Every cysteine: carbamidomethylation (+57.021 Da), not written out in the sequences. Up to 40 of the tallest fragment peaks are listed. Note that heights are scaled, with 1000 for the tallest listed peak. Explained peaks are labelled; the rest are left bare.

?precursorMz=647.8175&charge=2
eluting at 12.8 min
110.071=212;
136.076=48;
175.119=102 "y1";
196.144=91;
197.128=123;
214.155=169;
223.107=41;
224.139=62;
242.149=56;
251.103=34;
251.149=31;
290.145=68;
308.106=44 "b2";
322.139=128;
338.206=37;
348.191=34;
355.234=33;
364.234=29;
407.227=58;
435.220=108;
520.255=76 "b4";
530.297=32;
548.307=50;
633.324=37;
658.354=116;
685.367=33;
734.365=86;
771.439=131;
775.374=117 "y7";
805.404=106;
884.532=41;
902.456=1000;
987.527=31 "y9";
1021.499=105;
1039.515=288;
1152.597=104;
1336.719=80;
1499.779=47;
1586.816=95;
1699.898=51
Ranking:
* FCLVPSMEGVR 0.90
PTMs: only the fixed ones | Chemical formula: C56H91N15O16S2 | Calculated monoisotopic mass: 1293.6210 Da | Matched intensity: 9% | Bonds covered: 3 of 10 | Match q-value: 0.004

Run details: Digestion was done with trypsin. Instrument of acquisition: Orbitrap Fusion Lumos.